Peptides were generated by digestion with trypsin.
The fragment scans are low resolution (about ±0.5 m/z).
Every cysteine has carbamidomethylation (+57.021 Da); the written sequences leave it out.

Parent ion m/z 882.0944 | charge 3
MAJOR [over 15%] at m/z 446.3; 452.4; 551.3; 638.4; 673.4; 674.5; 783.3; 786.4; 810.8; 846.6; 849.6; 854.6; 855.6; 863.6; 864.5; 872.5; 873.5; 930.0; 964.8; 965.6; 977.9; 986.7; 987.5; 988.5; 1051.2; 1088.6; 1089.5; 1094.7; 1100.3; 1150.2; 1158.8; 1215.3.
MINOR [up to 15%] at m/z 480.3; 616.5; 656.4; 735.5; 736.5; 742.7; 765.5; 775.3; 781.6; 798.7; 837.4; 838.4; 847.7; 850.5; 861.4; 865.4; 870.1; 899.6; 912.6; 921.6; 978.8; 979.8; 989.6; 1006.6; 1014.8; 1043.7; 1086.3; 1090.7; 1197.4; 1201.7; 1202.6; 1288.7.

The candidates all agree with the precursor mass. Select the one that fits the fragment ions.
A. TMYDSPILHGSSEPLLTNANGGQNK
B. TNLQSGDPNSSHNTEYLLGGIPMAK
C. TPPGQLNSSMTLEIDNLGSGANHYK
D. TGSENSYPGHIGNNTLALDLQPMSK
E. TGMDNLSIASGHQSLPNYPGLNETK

Selected: B, TNLQSGDPNSSHNTEYLLGGIPMAK.

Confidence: 0.99
Fragment assignments:
m/z 864.5: b16-18^2
m/z 1094.7: y21^2
m/z 673.4: y7
m/z 1051.2: y20^2
m/z 964.8: y18^2
m/z 986.7: b18^2
m/z 1100.3: b21^2
m/z 1158.8: y22^2
m/z 1215.3: y23^2
m/z 786.4: y8
m/z 930.0: b17^2
m/z 446.3: y4
m/z 674.5: y7+i
m/z 899.6: y9
m/z 616.5: y6
m/z 1043.7: b20^2